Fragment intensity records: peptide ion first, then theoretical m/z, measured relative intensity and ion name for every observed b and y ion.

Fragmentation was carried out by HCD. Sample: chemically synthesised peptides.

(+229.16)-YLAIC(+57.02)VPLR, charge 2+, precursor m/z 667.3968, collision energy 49
mz 175.119 intensity 63 "y1"
mz 288.203 intensity 2 "y2"
mz 385.256 intensity 31 "y3"
mz 393.234 intensity 59 "b1"
mz 484.324 intensity 9 "y4"
mz 506.318 intensity 51 "b2"
mz 577.355 intensity 100 "b3"
mz 644.355 intensity 7 "y5"
mz 690.439 intensity 39 "b4"
mz 757.439 intensity 5 "y6"
mz 828.476 intensity 7 "y7"
mz 850.469 intensity 17 "b5"
mz 941.560 intensity 8 "y8"

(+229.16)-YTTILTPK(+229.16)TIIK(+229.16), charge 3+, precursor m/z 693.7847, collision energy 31
mz 376.276 intensity 26 "y1"
mz 393.234 intensity 26 "b1"
mz 489.360 intensity 16 "y2"
mz 494.281 intensity 12 "b2"
mz 530.878 intensity 1 "y5 2+"
mz 579.405 intensity 100 "y6 2+"
mz 595.329 intensity 15 "b3"
mz 602.444 intensity 9 "y3"
mz 629.929 intensity 38 "y7 2+"
mz 686.471 intensity 27 "y8 2+"
mz 688.931 intensity 21 "b8 2+"
mz 703.492 intensity 16 "y4"
mz 708.413 intensity 24 "b4"
mz 739.455 intensity 14 "b9 2+"
mz 743.013 intensity 12 "y9 2+"
mz 793.536 intensity 18 "y10 2+"
mz 795.997 intensity 19 "b10 2+"
mz 821.497 intensity 26 "b5"
mz 844.060 intensity 44 "y11 2+"
mz 852.539 intensity 20 "b11 2+"
mz 922.545 intensity 34 "b6"
mz 1060.749 intensity 2 "y5"
mz 1157.802 intensity 19 "y6"
mz 1258.850 intensity 5 "y7"

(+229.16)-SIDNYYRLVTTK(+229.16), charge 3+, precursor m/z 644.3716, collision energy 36
mz 317.202 intensity 25 "b1"
mz 376.276 intensity 61 "y1"
mz 430.286 intensity 15 "b2"
mz 477.323 intensity 34 "y2"
mz 545.313 intensity 96 "b3"
mz 571.296 intensity 33 "b7 2+"
mz 578.371 intensity 80 "y3"
mz 636.879 intensity 15 "y8 2+"
mz 659.356 intensity 42 "b4"
mz 677.440 intensity 35 "y4"
mz 693.901 intensity 100 "y9 2+"
mz 751.414 intensity 12 "y10 2+"
mz 778.420 intensity 7 "b11 2+"
mz 790.524 intensity 35 "y5"
mz 807.956 intensity 10 "y11 2+"
mz 822.419 intensity 45 "b5"
mz 985.483 intensity 18 "b6"

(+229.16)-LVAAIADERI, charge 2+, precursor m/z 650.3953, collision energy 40
mz 132.102 intensity 2 "y1"
mz 288.203 intensity 21 "y2"
mz 343.254 intensity 50 "b1"
mz 417.246 intensity 100 "y3"
mz 442.323 intensity 30 "b2"
mz 513.360 intensity 30 "b3"
mz 532.273 intensity 2 "y4"
mz 584.397 intensity 53 "b4"
mz 584.848 intensity 6 "b9 2+"
mz 603.310 intensity 4 "y5"
mz 697.481 intensity 21 "b5"
mz 716.394 intensity 2 "y6"
mz 768.518 intensity 9 "b6"
mz 787.431 intensity 4 "y7"
mz 858.468 intensity 9 "y8"
mz 883.545 intensity 32 "b7"
mz 957.536 intensity 13 "y9"
mz 1012.588 intensity 3 "b8"

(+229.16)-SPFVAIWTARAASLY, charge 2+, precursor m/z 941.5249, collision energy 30
mz 182.081 intensity 2 "y1"
mz 295.165 intensity 4 "y2"
mz 317.202 intensity 100 "b1"
mz 382.197 intensity 1 "y3"
mz 414.255 intensity 2 "b2"
mz 561.323 intensity 14 "b3"
mz 660.392 intensity 24 "b4"
mz 679.893 intensity 11 "b10 2+"
mz 715.411 intensity 5 "b11 2+"
mz 731.429 intensity 25 "b5"
mz 750.930 intensity 9 "b12 2+"
mz 751.410 intensity 10 "y7"
mz 783.427 intensity 3 "y14 2+"
mz 794.446 intensity 19 "b13 2+"
mz 844.513 intensity 25 "b6"
mz 850.988 intensity 28 "b14 2+"
mz 852.457 intensity 10 "y8"
mz 1030.592 intensity 8 "b7"
mz 1038.537 intensity 22 "y9"
mz 1131.640 intensity 3 "b8"
mz 1151.621 intensity 11 "y10"
mz 1202.677 intensity 2 "b9"
mz 1222.658 intensity 19 "y11"
mz 1321.726 intensity 5 "y12"
mz 1468.795 intensity 2 "y13"
mz 1565.848 intensity 23 "y14"

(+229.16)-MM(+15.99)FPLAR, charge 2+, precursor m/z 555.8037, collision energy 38
mz 175.119 intensity 100 "y1"
mz 246.156 intensity 5 "y2"
mz 361.211 intensity 26 "b1"
mz 456.293 intensity 15 "y4"
mz 508.246 intensity 17 "b2"
mz 603.361 intensity 14 "y5"
mz 655.315 intensity 28 "b3"
mz 750.397 intensity 3 "y6"
mz 865.451 intensity 7 "b5"

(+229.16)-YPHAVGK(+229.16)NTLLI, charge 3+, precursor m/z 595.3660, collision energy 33
mz 132.102 intensity 6 "y1"
mz 245.186 intensity 9 "y2"
mz 314.176 intensity 100 "b3 2+"
mz 349.695 intensity 82 "b4 2+"
mz 393.234 intensity 21 "b1"
mz 399.229 intensity 24 "b5 2+"
mz 427.740 intensity 6 "b6 2+"
mz 606.369 intensity 12 "b7 2+"
mz 627.345 intensity 24 "b3"
mz 663.390 intensity 9 "b8 2+"
mz 698.382 intensity 9 "b4"
mz 713.914 intensity 12 "b9 2+"
mz 770.456 intensity 24 "b10 2+"
mz 826.998 intensity 6 "b11 2+"
mz 987.640 intensity 15 "y7"
mz 1086.708 intensity 9 "y8"
mz 1157.745 intensity 3 "y9"

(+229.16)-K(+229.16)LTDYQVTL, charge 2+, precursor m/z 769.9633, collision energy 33
mz 233.150 intensity 8 "y2"
mz 458.797 intensity 33 "b4 2+"
mz 540.329 intensity 12 "b5 2+"
mz 587.428 intensity 2 "b1"
mz 604.358 intensity 100 "b6 2+"
mz 653.892 intensity 61 "b7 2+"
mz 704.416 intensity 24 "b8 2+"
mz 916.587 intensity 3 "b4"
mz 1079.650 intensity 2 "b5"
mz 1207.709 intensity 5 "b6"
mz 1306.777 intensity 2 "b7"